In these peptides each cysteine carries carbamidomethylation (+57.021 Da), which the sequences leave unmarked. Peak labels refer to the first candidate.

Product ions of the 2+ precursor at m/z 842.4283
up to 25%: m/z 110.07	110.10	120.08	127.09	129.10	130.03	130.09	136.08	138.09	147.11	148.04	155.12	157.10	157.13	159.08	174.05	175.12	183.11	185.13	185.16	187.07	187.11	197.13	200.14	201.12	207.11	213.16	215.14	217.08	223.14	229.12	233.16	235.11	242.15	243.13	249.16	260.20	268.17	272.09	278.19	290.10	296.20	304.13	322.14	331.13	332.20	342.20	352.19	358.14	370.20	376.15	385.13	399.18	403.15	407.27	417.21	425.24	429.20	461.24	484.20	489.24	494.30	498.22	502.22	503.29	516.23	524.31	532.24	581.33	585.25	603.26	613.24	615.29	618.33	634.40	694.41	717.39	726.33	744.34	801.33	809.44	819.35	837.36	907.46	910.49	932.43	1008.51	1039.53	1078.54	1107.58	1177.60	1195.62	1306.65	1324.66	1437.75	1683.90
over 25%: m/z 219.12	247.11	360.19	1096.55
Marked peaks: y1 +K (147.11), y2 +L (260.20), y3 +F (407.27), y4 +S (494.30), y5 +S (581.33), y6 +L (694.41), y7 +D (809.44), y8 +T (910.49), y9 +E (1039.53), y10 +G (1096.55), y11 +V (1195.62), y12 +E (1324.66), y13 +L (1437.75), b2 +M[Oxidation]V (247.11), b3 +L (360.19), b4 +E (489.24), y1-H2O (129.10), y1-NH3 (130.09), y10-H2O (1078.54), y11-H2O (1177.60), y12-H2O (1306.65), b2-CH4SO (183.11), b3-CH4SO (296.20), b4-CH4SO (425.24), b5-CH4SO (524.31), a2 (219.12), a3 (332.20), a4 (461.24), int. VG (157.10), int. GE-CO (159.08), int. VL-CO (185.16), int. GE (187.07), int. LS (201.12), int. SF-CO (207.11), int. VL (213.16), int. LE-CO (215.14), int. TD (217.08), int. EV (229.12), int. SF (235.11), int. LE (243.13), int. SSF-H2O (304.13), int. SSF (322.14), int. VLE (342.20), int. GETD (403.15), immonium F (120.08)
Ranked matches:
1. M[Oxidation]VLEVGETDLSSFLK 99%
Mods: oxidation on M1
Intensity explained: 76%
Bonds covered: 13 of 14
Precursor neutral mass: 1682.842 Da

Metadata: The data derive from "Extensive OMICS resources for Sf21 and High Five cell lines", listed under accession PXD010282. The study covers Spodoptera frugiperda and Trichoplusia ni. The sample: strain: Sf21; material: cells; extract: tryptic peptides, high pH reversed-phase prefractionated; method: MaxQuant Andromeda peak list, HCD FTMS. Proteolysis: trypsin. Fragment m/z values are singly charged equivalents where a charge could be assigned, and as recorded otherwise.